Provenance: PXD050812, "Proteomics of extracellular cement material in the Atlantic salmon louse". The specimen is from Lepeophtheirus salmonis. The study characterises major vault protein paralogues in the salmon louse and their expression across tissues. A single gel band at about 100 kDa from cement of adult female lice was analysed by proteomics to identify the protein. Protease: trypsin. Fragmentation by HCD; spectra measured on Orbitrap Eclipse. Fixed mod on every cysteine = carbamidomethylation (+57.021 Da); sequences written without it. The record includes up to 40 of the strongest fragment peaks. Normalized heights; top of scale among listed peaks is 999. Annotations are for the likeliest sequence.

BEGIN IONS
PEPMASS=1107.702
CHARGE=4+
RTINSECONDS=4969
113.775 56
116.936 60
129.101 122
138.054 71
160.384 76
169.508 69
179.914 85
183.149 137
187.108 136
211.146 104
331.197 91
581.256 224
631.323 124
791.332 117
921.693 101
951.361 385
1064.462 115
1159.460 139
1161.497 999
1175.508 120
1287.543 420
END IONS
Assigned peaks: y10+ = 1161.50; y8+ = 951.36; y10++ = 581.26; y1-H2O+ = 129.10; y7+ = 791.33
Peptide call: KPGCVNGECNGIPFGCVCNDGWDGDLCDIPICSEGCNPK
Estimated confidence: 0.60
Other contenders: none in contention
Neutral mass: 4426.779 Da